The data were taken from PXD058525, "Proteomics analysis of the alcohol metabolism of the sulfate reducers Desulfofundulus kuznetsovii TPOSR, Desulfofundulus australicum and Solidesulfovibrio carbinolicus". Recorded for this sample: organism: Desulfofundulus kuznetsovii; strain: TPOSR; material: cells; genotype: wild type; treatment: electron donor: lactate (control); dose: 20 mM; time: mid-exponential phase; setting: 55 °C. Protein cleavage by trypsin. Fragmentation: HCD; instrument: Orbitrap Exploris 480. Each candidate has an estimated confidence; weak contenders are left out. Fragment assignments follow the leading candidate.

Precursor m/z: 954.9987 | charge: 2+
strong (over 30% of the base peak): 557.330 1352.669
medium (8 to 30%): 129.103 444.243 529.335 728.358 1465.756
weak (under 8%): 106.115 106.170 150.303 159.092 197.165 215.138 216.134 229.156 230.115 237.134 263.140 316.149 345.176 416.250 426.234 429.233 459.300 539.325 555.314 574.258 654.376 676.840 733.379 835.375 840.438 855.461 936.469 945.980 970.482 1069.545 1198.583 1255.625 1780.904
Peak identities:
y12: 1352.669
b5: 557.330
a5: 529.335
y13: 1465.756
b4: 444.243
y11: 1255.625
internal SEV: 316.149
b5-18: 539.325
y13^2+: 733.379
p-18^2+: 945.980
y7: 855.461
y9: 1069.545
internal SEVL: 429.233
y12^2+: 676.840
a4: 416.250
y8: 970.482
b3: 345.176
internal LT: 215.138
b6: 654.376
y10: 1198.583
b8: 840.438
b2: 216.134
y16: 1780.904
b4-18: 426.234
Peptide call: KSEVLPGEVDTTTYLTR - very strong
Modifications: none
Formula: C83H137N21O30
Cleavages seen: 10 of 16
Protein: Inosine-5'-monophosphate dehydrogenase (guaB, A0A1M5CX75)
Residues: 23-39
Termini: one end was not made by the enzyme
Residues the ladder does not order: T11-R17